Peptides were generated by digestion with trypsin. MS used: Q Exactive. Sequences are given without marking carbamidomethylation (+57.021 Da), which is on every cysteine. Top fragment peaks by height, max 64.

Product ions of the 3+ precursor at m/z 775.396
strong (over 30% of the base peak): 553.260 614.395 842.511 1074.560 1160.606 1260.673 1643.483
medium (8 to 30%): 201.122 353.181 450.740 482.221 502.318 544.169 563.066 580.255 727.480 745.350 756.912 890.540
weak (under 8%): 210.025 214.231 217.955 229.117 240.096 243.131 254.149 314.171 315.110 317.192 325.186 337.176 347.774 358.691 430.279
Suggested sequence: [Gln->pyro-Glu]-QQIEAVCPGVVSCADILALAAR (confidence 99%)
Modified residues: cyclisation to pyroglutamate on the N-terminus; Calculated monoisotopic mass: 2323.1664 Da; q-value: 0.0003; Measured neutral mass: 2323.166 Da
Marked peaks: {"1160.606": "y11", "614.395": "y6", "553.260": "b5", "842.511": "y8", "727.480": "y7", "756.912": "y15²⁺", "482.221": "b4", "201.122": "DI-CO internal", "353.181": "b3", "430.279": "y4", "325.186": "a3", "317.192": "y3", "240.096": "b2", "314.171": "IEA internal", "315.110": "CPG internal", "254.149": "PGV internal", "243.131": "IE internal", "229.117": "DI internal"}